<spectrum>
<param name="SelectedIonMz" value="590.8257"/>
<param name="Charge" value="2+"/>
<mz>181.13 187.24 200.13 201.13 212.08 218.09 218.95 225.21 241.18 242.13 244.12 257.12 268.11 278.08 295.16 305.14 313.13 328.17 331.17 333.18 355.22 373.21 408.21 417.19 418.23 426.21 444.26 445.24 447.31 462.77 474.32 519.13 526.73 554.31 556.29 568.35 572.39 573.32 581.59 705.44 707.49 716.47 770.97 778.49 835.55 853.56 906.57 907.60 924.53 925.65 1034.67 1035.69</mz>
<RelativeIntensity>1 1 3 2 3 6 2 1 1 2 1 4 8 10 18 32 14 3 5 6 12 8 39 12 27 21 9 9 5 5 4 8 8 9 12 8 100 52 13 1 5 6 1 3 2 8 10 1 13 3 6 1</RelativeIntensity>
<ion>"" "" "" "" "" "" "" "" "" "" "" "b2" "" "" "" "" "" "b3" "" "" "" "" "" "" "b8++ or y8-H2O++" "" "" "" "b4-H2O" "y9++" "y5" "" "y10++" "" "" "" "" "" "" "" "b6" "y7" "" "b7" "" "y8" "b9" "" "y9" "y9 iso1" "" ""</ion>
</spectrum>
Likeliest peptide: [+57.0215]-AQAHIEAGAKK
ID confidence: 0.60
Other contenders: another sequence or form (prob. 0.40)
Observed mass: 1179.637 Da

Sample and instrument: The sample was prepared from Staphylococcus aureus subsp. aureus str. Newman. Sample details: strain: Newman; material: cells; medium: chemically defined medium without methionine; treatment: methionine addition after methionine deprivation; dose: 10 mM methionine. Proteolytic enzyme: trypsin. Fragment tolerance: 0.5 m/z.